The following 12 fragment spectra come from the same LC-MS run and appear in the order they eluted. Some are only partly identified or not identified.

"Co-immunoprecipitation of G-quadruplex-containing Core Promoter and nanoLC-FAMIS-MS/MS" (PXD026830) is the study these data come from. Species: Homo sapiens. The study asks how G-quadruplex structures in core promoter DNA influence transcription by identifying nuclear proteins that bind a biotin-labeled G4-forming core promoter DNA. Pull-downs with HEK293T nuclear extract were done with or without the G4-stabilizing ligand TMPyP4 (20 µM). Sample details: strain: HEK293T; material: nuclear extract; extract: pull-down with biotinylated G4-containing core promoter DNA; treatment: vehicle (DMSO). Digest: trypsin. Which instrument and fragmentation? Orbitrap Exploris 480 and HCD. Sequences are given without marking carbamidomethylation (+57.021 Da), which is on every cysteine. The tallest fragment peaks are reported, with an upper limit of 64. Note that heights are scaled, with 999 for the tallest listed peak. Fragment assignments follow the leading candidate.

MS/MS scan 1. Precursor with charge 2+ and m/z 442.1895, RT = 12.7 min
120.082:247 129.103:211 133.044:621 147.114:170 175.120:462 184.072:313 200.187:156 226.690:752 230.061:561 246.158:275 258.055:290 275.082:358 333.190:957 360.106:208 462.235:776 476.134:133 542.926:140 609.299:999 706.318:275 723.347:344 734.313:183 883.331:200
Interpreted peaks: 609.299 (y5), 333.190 (y3), 462.235 (y4), 133.044 (a1), 175.120 (y1), 275.082 (b2), 723.347 (y6), 258.055 (b2-NH3), 246.158 (y2), 706.318 (y6-NH3), 120.082 (Imm-F)
Candidates:
  CNFESAR - very strong, 99%
Elemental formula: C35H54N12O13S
Bond coverage: 6 of 6

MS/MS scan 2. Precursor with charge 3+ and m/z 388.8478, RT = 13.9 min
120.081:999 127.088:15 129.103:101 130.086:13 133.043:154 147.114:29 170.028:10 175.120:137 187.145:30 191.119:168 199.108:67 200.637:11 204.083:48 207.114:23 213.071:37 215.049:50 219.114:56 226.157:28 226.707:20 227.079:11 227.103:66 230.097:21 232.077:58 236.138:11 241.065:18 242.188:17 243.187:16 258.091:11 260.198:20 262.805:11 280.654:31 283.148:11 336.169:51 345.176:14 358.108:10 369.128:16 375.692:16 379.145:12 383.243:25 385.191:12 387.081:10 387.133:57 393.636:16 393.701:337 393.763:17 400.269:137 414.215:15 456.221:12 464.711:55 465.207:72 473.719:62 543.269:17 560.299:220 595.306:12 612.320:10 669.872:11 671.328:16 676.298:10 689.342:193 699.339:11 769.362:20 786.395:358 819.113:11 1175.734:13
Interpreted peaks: 120.081 (Imm-F), 786.395 (y6), 393.701 (y6++), 560.299 (y4), 689.342 (y5), 191.119 (a2), 133.043 (Imm-C(cam)), 400.269 (y3), 175.120 (y1), 465.207 (y7-NH3++), 199.108 (int PE-CO), 227.103 (int PE), 473.719 (y7++), 232.077 (int AC), 387.133 (int CPE), 219.114 (b2), 464.711 (y7-H2O++), 336.169 (y5-H2O++), 204.083 (int AC-CO), 280.654 (y4++), 226.157 (int PK), 383.243 (y3-NH3), 230.097 (int CP-CO), 769.362 (y6-NH3), 543.269 (y4-NH3), 671.328 (y5-H2O), 345.176 (y5++), 385.191 (y6-NH3++), 379.145 (b3), 200.637 (y3++), 258.091 (int CP), 262.805 (y6+++)
Candidates:
  FACPECPKR - very strong, 99%
Elemental formula: C49H77N15O14S2
Bond coverage: 6 of 8

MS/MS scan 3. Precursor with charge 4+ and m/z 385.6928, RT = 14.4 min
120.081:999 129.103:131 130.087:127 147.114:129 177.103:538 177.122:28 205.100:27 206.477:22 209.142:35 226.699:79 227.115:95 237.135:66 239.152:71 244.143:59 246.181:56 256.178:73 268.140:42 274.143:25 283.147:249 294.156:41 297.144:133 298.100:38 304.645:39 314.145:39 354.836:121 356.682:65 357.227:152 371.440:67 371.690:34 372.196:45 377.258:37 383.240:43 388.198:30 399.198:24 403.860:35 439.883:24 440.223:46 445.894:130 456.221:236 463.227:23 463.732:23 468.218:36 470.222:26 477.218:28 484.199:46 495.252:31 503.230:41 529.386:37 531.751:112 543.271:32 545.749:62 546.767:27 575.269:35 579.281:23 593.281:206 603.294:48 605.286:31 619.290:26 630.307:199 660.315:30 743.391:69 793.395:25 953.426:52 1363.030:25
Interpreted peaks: 120.081 (Imm-F), 177.103 (a2), 456.221 (int SRPD), 630.307 (y5), 129.103 (y1-H2O), 445.894 (y11+++), 147.114 (y1), 130.087 (y1-NH3), 743.391 (y6), 371.440 (y12++++), 237.135 (int HV), 244.143 (int SR), 246.181 (y2), 484.199 (int SCHV), 372.196 (y6++), 383.240 (y3), 294.156 (y7+++), 298.100 (int CH), 209.142 (int HV-CO), 371.690 (y12++++ iso1), 543.271 (y4), 660.315 (b6), 205.100 (b2), 546.767 (y9++)
Candidates:
  GFSRPDHLSCHVK - very strong, 99%
Elemental formula: C66H102N22O19S
Bond coverage: 10 of 12

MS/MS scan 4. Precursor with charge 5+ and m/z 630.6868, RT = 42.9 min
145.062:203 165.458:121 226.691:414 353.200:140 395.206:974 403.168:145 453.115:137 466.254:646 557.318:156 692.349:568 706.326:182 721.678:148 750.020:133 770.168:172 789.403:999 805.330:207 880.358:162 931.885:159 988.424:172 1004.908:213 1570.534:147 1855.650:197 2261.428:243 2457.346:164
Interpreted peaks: 789.403 (y7), 395.206 (y7++), 466.254 (y4), 692.349 (y6), 145.062 (b2), 721.678 (y20+++)
Candidates:
  GSDTDSEHSAAGSPPCHSPELLQPPEPGHR - weak, 60%

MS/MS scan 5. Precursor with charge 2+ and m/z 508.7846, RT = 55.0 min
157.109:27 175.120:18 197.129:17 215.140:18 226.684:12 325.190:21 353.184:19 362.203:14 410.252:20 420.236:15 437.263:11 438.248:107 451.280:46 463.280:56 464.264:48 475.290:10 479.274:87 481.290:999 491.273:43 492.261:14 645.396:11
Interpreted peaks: 215.140 (a2), 362.203 (y3), 645.396 (y6), 475.290 (y4)
Candidates:
  ELEGLINTK - strong, 90%
Elemental formula: C44H77N11O16
Bond coverage: 3 of 8

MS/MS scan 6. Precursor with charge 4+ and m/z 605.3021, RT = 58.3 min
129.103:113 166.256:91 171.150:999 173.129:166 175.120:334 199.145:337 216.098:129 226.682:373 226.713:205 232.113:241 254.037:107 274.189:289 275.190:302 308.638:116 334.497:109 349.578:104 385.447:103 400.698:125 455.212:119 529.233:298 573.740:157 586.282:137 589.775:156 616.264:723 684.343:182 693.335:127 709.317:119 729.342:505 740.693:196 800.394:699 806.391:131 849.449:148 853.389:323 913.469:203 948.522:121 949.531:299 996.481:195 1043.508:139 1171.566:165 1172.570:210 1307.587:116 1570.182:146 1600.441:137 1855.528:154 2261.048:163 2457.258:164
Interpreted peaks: 171.150 (a2), 616.264 (y5), 800.394 (y7), 729.342 (y6), 199.145 (b2), 175.120 (y1), 529.233 (y4), 1172.570 (y10 iso1), 913.469 (y8), 740.693 (y21+++), 684.343 (y12++), 1171.566 (y10), 586.282 (y10++), 400.698 (y7++), 308.638 (y5++)
Candidates:
  VVGSVGQHTGEPVEELALSHCGR - strong, 90%
Elemental formula: C101H164N32O35S
Bond coverage: 9 of 22

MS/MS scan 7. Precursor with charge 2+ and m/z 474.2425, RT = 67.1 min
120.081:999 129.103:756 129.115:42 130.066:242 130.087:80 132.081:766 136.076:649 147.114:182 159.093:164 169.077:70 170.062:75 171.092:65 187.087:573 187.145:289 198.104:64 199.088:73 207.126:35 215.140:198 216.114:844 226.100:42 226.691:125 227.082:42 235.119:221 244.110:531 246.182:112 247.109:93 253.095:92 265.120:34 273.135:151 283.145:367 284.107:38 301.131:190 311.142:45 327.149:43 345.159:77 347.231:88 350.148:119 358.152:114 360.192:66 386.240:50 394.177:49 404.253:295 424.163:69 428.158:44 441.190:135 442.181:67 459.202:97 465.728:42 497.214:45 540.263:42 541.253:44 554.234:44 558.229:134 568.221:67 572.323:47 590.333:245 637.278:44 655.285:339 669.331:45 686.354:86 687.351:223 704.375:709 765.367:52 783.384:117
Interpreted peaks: 216.114 (a2), 129.103 (y1-H2O), 704.375 (y6), 244.110 (b2), 404.253 (y4), 590.333 (y5), 687.351 (y6-NH3), 147.114 (y1), 159.093 (Imm-W), 358.152 (b3), 246.182 (y2), 459.202 (int NWGT), 347.231 (y3), 130.087 (y1-NH3), 345.159 (int WGT), 386.240 (y4-H2O), 572.323 (y5-H2O), 327.149 (int WGT-H2O), 465.728 (parent-NH3++), 226.100 (b2-H2O)
Candidates:
  GWNWGTVK - very strong, 99%
Elemental formula: C45H62N12O11
Bond coverage: 6 of 7

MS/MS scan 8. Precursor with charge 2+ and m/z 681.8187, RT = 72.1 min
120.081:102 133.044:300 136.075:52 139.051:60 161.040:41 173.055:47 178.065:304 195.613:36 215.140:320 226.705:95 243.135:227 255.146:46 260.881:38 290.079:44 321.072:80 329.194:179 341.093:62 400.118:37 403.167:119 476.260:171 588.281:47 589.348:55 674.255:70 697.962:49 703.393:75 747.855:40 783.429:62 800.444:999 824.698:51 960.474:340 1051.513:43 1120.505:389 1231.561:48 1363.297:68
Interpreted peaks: 800.444 (y7), 1120.505 (y9), 960.474 (y8), 215.140 (a2), 133.044 (Imm-C(cam)), 243.135 (b2), 329.194 (y3), 476.260 (y4), 403.167 (b3), 120.081 (Imm-F), 321.072 (int CC), 703.393 (y6), 589.348 (y5), 255.146 (y2-NH3), 290.079 (int EC)
Candidates:
  LECCPNLFGPR - very strong, 99%
Elemental formula: C58H91N17O17S2
Bond coverage: 7 of 10

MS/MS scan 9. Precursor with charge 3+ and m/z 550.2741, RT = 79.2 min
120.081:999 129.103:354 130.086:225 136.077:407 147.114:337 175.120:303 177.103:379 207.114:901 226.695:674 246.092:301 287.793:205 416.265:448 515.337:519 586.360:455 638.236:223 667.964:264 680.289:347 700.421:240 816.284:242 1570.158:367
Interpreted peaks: 120.081 (Imm-F), 515.337 (y4), 586.360 (y5), 416.265 (y3), 175.120 (y1), 246.092 (b2), 700.421 (y6)
Candidates:
  MNVAFEEQNAVLQR - strong, 90%
Elemental formula: C70H113N21O23S
Bond coverage: 6 of 13

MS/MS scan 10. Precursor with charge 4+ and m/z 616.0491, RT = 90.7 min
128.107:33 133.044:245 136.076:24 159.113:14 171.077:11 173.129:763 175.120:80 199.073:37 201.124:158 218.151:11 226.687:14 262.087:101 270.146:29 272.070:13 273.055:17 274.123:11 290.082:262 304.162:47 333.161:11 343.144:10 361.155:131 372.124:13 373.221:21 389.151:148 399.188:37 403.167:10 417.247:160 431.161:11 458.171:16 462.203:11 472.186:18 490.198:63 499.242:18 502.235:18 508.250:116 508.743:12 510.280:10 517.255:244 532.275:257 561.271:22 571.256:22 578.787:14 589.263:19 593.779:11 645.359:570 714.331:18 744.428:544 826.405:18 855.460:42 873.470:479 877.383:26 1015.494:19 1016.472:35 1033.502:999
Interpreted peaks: 133.044 (Imm-C(cam)), 175.120 (y1), 877.383 (b8), 136.076 (Imm-Y), 373.221 (y3), 826.405 (y7), 593.779 (y10++), 510.280 (y4)
Candidates:
  VHSFGGEYLVSVCSINAMHPTR - strong, 90%
Elemental formula: C107H165N31O32S2
Bond coverage: 6 of 21

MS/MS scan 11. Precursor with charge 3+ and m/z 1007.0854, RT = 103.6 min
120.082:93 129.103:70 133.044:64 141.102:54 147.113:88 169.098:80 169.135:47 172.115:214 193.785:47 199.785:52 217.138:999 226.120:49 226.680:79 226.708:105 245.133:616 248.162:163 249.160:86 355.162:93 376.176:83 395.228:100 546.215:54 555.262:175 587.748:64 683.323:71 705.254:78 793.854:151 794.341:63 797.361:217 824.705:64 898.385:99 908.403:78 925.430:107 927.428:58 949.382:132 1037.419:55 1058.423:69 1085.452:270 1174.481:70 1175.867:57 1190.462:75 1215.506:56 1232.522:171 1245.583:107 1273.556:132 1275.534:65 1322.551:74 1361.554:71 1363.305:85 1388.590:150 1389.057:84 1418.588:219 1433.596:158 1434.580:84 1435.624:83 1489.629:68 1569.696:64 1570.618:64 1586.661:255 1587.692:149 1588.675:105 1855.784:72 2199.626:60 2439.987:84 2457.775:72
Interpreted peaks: 217.138 (a2), 245.133 (b2), 1085.452 (y8), 1586.661 (y13), 1418.588 (y11), 797.361 (y6), 555.262 (y4), 1232.522 (y9), 248.162 (y2), 1433.596 (b11), 793.854 (y13++), 1273.556 (b10), 949.382 (b7), 925.430 (y7), 395.228 (y3), 355.162 (int PAGE), 120.082 (Imm-F), 147.113 (y1), 1435.624 (y23-H2O++), 376.176 (b3), 169.098 (int PA), 908.403 (y7-NH3), 1322.551 (y21++), 683.323 (y5), 1361.554 (y10), 1174.481 (b9), 129.103 (y1-H2O), 1489.629 (y12), 587.748 (b9++), 133.044 (Imm-C(cam)), 1215.506 (y9-NH3), 141.102 (int PA-CO), 226.120 (int PQ)
Candidates:
  MLMFECHPQVCPAGEFCQNQCFTK - very strong, 99%
Elemental formula: C128H191N35O38S6
Bond coverage: 18 of 23

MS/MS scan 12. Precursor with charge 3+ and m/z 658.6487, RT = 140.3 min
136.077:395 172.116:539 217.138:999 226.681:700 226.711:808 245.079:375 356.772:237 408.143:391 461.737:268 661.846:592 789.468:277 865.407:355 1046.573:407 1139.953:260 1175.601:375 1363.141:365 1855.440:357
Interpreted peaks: 217.138 (a2), 661.846 (y10++), 1046.573 (y8), 136.077 (Imm-Y), 408.143 (int DEY), 245.079 (int DE), 1175.601 (y9), 865.407 (y13++), 789.468 (y6)
Candidates:
  MLDEYFEEQMKEIIR - strong, 90%
Elemental formula: C87H136N20O28S2
Bond coverage: 5 of 14